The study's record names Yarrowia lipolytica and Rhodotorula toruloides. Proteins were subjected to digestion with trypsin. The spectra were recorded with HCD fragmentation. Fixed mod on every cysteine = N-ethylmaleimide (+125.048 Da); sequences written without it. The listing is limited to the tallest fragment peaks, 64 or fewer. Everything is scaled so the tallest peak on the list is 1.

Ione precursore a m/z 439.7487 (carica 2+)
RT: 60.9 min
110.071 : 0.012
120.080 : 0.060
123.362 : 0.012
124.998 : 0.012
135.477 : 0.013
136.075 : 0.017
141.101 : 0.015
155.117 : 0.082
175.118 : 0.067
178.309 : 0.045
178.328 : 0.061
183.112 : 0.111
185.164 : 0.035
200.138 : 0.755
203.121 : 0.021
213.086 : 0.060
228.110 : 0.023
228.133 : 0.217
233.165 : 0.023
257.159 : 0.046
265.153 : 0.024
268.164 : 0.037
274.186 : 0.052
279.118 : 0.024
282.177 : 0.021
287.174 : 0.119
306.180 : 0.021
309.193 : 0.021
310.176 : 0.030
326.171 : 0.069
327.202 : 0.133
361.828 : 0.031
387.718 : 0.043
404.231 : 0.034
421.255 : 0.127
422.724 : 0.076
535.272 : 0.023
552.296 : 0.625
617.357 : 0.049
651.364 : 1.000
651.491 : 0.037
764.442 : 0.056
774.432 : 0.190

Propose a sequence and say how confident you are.
- NLVMFVR, 99%

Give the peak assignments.
175.118 → y1
274.186 → y2
421.255 → y3
552.296 → y4
651.364 → y5
764.442 → y6
228.133 → b2
327.202 → b3
257.159 → y2-NH3
404.231 → y3-NH3
535.272 → y4-NH3
309.193 → b3-H2O
310.176 → b3-NH3
200.138 → a2
279.118 → internal MF
120.080 → immonium F

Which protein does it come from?
DnaJ-domain-containing protein (AAT19DRAFT_11149, A0A2S9ZXB0, Rhodotorula toruloides), residues 241 to 247; it is shared, with other genes numbering 1.

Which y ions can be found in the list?
y1, y2, y3, y4, y5 and y6.

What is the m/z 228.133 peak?
mz=228.133; ion=b2; description=the first 2 residues (NL), charge 1+